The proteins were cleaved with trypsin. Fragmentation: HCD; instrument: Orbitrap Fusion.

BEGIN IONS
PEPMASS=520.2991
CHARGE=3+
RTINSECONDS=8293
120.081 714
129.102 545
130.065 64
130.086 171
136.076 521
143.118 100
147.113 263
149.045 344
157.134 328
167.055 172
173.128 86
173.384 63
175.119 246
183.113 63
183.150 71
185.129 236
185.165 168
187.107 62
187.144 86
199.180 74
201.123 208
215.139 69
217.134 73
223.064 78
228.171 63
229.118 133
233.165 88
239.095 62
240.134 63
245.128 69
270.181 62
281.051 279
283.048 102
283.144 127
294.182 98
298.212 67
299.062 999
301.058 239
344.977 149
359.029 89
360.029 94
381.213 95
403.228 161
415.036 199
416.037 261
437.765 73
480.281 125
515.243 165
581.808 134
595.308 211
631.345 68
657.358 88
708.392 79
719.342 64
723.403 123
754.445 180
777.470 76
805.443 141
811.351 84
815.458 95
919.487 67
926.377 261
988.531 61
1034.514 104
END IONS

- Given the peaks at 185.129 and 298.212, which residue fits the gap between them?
  Gap: 113.083 | Match: leucine or isoleucine (L/I) | Residue mass: 113.084

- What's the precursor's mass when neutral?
  By the relation M = (m/z − 1.00728) × 3, M is 1557.875 Da.

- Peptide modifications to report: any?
  No, none to report.

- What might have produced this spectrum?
  1) LALVKDNPLDVSFK, probability 0.99

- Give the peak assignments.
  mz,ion
120.081,imm(F)
129.102,y1-H2O
130.086,y1-NH3
147.113,y1
157.134,a2
185.129,b2
294.182,y2
298.212,b3
381.213,y3
403.228,y7++
480.281,y4
581.808,y10++
595.308,y5
631.345,y11++
708.392,y6
723.403,y13++
754.445,b7
805.443,y7
919.487,y8
1034.514,y9

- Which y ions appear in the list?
  y1, y2, y3, y4, y5, y6, y7, y8, y9, y10, y11 and y13.

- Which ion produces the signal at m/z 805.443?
  Assignment for m/z 805.443: y7, i.e. the last 7 residues (PLDVSFK), charge 1+.

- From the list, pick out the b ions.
  b2, b3 and b7.

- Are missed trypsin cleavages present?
  1, on the C-terminal side of K5.